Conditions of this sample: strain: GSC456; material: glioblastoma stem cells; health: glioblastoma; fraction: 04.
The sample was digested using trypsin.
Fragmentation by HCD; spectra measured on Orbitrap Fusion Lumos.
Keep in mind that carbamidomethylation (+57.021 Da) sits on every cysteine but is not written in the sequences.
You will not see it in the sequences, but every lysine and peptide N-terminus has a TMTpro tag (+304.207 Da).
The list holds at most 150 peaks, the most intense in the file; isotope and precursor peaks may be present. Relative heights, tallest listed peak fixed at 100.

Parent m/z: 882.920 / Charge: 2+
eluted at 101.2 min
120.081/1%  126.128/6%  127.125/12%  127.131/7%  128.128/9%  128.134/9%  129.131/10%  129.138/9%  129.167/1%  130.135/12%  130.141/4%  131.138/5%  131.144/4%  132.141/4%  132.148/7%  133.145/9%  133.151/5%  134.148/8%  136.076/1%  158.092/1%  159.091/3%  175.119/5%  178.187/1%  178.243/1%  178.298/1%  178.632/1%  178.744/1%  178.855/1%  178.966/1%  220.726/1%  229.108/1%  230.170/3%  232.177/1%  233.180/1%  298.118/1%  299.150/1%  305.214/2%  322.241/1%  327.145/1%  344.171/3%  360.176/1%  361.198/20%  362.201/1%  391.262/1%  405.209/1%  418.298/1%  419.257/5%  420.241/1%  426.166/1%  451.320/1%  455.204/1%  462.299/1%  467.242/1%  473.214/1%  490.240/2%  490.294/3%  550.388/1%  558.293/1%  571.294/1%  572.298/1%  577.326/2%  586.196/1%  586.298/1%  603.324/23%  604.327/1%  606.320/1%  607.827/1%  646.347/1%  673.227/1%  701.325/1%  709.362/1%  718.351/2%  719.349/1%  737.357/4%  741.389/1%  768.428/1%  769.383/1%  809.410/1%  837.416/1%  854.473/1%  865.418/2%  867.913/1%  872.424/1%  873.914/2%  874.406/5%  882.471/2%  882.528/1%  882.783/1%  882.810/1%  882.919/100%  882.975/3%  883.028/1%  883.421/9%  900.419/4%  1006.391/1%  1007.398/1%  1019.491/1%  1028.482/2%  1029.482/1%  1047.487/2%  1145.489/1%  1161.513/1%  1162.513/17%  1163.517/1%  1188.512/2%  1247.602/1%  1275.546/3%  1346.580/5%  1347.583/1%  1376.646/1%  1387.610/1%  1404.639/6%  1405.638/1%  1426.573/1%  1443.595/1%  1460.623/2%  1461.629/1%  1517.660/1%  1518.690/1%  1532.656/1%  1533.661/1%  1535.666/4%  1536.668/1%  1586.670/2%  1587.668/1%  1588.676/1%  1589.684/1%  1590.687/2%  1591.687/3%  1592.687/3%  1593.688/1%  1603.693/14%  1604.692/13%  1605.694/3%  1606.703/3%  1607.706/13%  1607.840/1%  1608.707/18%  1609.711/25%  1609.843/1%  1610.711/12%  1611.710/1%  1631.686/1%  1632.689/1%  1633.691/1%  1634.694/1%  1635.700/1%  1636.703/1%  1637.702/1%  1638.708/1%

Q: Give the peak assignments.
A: y1 (175.119), y2 (361.198), y3 (490.240), y4 (603.324), y5 (718.351), y6 (865.418), y7 (1028.482), y8 (1188.512), y9 (1275.546), y10 (1346.580), b1 (419.257), b2 (490.294), b3 (577.326), b4 (737.357), b5 (900.419), b6 (1047.487), b7 (1162.513), b9 (1404.639), y1-NH3 (158.092), y2-NH3 (344.171), y3-NH3 (473.214), y4-NH3 (586.298), y5-NH3 (701.325), b7-NH3 (1145.489), b9-NH3 (1387.610), a1 (391.262), a2 (462.299), a4 (709.362), a5 (872.424), a6 (1019.491), a9 (1376.646), parent-H2O^2 (873.914), parent-NH3^2 (874.406), parent^2 (882.919), internal-YFD (426.166), internal-CYFD (586.196), imm. F (120.081), imm. Y (136.076), imm. W (159.091), cleaved tag (305.214), reporter (126.128), reporter (127.125), reporter (127.131), reporter (128.128), reporter (128.134), reporter (129.131), reporter (129.138), reporter (130.135), reporter (130.141), reporter (131.138), reporter (131.144), reporter (132.141), reporter (132.148), reporter (133.145), reporter (133.151), reporter (134.148), y2 isotope (362.201), y4 isotope (604.327), y5 isotope (719.349), parent^2 isotope (883.421), y7 isotope (1029.482), b7 isotope (1163.517), y10 isotope (1347.583), b9 isotope (1405.638)

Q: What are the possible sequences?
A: NASCYFDIEWR
Probability: 99%
Lower-ranked matches: none found